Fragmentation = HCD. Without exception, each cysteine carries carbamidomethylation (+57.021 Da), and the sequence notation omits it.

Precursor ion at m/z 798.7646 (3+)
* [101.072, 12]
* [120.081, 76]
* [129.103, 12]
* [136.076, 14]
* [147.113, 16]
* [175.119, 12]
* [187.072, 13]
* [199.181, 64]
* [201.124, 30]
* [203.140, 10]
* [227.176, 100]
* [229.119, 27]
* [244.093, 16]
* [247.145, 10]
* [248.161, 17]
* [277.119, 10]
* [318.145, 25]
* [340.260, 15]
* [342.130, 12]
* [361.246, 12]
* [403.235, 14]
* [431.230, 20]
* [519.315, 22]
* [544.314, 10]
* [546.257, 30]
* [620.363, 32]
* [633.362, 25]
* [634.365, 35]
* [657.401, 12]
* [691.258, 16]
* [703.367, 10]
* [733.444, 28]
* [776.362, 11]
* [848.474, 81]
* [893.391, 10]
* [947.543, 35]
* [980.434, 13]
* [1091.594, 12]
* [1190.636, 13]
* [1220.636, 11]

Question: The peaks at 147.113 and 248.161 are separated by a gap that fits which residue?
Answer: Delta = 101.048; match: threonine (T) (residue mass 101.048).

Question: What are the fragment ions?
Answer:
mz,ion
147.113,y1+
248.161,y2+
361.246,y3+
519.315,y5+
620.363,y6+
733.444,y7+
848.474,y8+
947.543,y9+
1190.636,y11+
227.176,b2+
340.260,b3+
657.401,b6+
129.103,y1-H2O+
199.181,a2+
187.072,AD internal
201.124,ID-CO internal
229.119,ID internal
244.093,DQ internal
318.145,PGY internal
431.230,LPGY internal
546.257,PGYID internal
101.072,imm(Q)
120.081,imm(F)
136.076,imm(Y)

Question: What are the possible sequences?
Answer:
#1 LILPGYIDFTADQVDLTSALTK (99%)

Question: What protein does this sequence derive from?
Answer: Inosine-5'-monophosphate dehydrogenase 2 (IMPDH2, P12268), residues 36 to 57.

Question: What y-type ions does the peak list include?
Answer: y1, y2, y3, y5, y6, y7, y8, y9 and y11.